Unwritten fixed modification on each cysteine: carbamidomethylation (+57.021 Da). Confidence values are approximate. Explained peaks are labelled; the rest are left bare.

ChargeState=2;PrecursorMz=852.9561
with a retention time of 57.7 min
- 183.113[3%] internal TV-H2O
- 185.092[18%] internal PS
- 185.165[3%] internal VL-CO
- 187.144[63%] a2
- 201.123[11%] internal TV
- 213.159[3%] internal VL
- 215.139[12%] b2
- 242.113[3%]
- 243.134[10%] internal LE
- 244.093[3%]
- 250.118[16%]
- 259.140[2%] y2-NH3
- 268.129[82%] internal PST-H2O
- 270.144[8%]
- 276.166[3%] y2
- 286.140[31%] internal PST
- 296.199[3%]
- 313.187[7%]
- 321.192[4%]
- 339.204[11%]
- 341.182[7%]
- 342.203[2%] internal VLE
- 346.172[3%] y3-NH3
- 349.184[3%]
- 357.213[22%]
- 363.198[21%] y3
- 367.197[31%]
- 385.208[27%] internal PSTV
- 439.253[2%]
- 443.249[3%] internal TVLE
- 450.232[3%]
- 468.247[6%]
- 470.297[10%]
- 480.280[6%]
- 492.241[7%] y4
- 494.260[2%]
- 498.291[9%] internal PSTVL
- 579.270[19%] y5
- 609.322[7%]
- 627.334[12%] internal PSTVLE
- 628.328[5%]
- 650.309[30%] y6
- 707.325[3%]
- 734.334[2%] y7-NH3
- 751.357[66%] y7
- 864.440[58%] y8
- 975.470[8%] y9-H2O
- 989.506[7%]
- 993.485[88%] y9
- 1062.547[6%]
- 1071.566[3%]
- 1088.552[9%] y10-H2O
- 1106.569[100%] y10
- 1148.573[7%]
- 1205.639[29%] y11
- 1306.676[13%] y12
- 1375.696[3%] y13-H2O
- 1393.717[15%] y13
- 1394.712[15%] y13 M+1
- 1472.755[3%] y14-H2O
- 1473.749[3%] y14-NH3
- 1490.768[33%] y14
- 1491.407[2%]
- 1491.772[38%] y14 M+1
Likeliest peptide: TIPSTVLEITASESTR
Probability: 0.99
Elemental formula: C72H125N19O28
Error: +2.1 ppm
Matched intensity: 82%
Bonds covered: 13 of 15
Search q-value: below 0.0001
Precursor neutral mass: 1703.898 Da
Order not fixed by the main ion series: T1-I2, T15-R16

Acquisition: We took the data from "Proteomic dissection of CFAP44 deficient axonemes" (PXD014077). The sample derives from Leishmania mexicana MHOM/GT/2001/U1103. Experimental condition: strain: MHOM/GT/2001/U1103 Cas9 T7; material: flagellar skeletons (axonemes) of promastigotes; genotype: parental (Cas9 T7); extract: detergent- and salt-insoluble flagellar skeleton fraction. The digest was prepared with trypsin. These are HCD spectra acquired on Q Exactive.